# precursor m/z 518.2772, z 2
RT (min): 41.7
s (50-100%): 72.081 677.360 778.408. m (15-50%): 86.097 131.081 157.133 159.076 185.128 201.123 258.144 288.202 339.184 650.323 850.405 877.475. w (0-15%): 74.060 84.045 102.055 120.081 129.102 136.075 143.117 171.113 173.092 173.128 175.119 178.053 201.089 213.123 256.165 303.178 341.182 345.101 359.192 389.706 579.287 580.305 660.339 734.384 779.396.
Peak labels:
175.119 → y1 +R
288.202 → y2 +L
580.305 → y4 +YE
677.360 → y5 +P
339.184 → y5^2
778.408 → y6 +T
389.706 → y6^2
877.475 → y7 +V
159.076 → b2 +SA
258.144 → b3 +V
359.192 → b4 +T
660.339 → y5-NH3
341.182 → b4-H2O
131.081 → a2
143.117 → int. AV-CO
171.113 → int. AV
173.128 → int. VT-CO
201.123 → int. VT
72.081 → Imm-V
74.060 → Imm-T
84.045 → Imm-E-H2O
86.097 → Imm-L/I
102.055 → Imm-E
136.075 → Imm-Y
Match: SAVTPYELR (confidence 0.99)
Precursor error: +0.2 ppm
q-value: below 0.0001
Protein: Glutamine synthetase (RAM_06190, A0A9R0NSD4)
Organism: Amycolatopsis mediterranei
Measured neutral mass: 1034.540 Da

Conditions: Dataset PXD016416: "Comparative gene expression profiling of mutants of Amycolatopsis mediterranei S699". The origin of the sample is Amycolatopsis mediterranei S699. Conditions of this sample: material: cells. The proteins were cleaved with trypsin. Analysis was carried out on Q Exactive.